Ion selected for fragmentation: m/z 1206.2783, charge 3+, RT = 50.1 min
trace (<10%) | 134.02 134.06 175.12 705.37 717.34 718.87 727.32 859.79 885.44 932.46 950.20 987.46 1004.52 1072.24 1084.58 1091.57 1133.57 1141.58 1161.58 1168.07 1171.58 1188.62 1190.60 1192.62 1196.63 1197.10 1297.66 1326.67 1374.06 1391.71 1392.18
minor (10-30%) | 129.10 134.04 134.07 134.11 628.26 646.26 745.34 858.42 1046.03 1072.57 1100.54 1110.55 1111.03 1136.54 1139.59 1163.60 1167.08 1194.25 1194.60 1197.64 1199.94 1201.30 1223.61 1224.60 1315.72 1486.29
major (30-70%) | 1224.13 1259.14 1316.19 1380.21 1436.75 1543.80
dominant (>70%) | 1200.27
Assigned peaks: 175.12 (y1) | 628.26 (b6-H2O) | 646.26 (b6) | 717.34 (y13-NH3++) | 727.32 (b7-H2O) | 745.34 (b7) | 858.42 (b8) | 932.46 (y16++) | 987.46 (b9) | 1046.03 (y18++) | 1100.54 (b10) | 1110.55 (y19++) | 1136.54 (y10) | 1139.59 (y30+++) | 1167.08 (y20++) | 1171.58 (b11) | 1188.62 (b21-H2O++) | 1197.64 (b21++) | 1200.27 (parent-H2O+++) | 1223.61 (y21++) | 1259.14 (y22++) | 1380.21 (y24++) | 1436.75 (y25++) | 1486.29 (y26++) | 1543.80 (y27++)
Suggested sequence: EASDKDVLELALIENLQRENLSPLEEAAGYMR
Conf.: 0.90
PTMs: none
Chemical formula: C155H254N42O55S
Calculated mass: 3615.8090 Da
Error: +1.1 ppm
Matched intensity: 54%
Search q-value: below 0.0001
Source protein: ParB-like partition protein (Amuc_0133, B2ULT3)
Residues: 108-139
Protein's organism: Akkermansia muciniphila
Observed mass: 3615.813 Da

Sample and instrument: The sample is from Akkermansia muciniphila ATCC BAA-835. Cleaved with trypsin. Instrument and fragmentation method: Orbitrap Exploris 480, HCD.